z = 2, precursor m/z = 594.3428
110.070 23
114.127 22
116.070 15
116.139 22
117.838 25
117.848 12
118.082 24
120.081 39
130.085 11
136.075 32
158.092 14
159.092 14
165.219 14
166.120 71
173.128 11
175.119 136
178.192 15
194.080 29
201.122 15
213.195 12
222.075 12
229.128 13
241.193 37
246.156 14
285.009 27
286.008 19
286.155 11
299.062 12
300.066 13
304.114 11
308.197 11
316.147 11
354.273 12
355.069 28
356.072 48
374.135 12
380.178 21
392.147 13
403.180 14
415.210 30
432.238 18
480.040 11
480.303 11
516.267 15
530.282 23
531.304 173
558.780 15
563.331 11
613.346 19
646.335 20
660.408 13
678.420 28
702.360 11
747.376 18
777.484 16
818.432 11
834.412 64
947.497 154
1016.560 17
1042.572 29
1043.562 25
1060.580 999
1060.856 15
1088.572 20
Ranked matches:
- [Dimethyl]-VLISTDVWAR [90%]
Modifications: dimethylation on the N-terminus | Elemental formula: C55H90N14O15 | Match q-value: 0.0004 | Precursor neutral mass: 1186.671 Da
Peak labels: y1 at 175.119 | y2 at 246.156 | y3 at 432.238 | y4 at 531.304 | y5 at 646.335 | y6 at 747.376 | y7 at 834.412 | y8 at 947.497 | y9 at 1060.580 | b2 at 241.193 | b3 at 354.273 | y1-NH3 at 158.092 | y2-NH3 at 229.128 | y3-NH3 at 415.210 | y9-H2O at 1042.572 | y9-NH3 at 1043.562 | a2 at 213.195 | int. IS-CO at 173.128 | int. IS at 201.122 | int. VW at 286.155 | int. STD at 304.114 | int. STDV at 403.180 | W immonium at 159.092

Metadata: The biological source of the sample is Mus musculus. Recorded for this sample: strain: C57BL/6; material: primary cortical neurons (embryonic, 7 days in vitro); medium: neurobasal medium with B27; extract: N-terminal peptide enrichment (TAILS); fraction: fraction 2. Cleavage enzyme: trypsin. The instrument in this experiment was LTQ Orbitrap; ions were fragmented by HCD.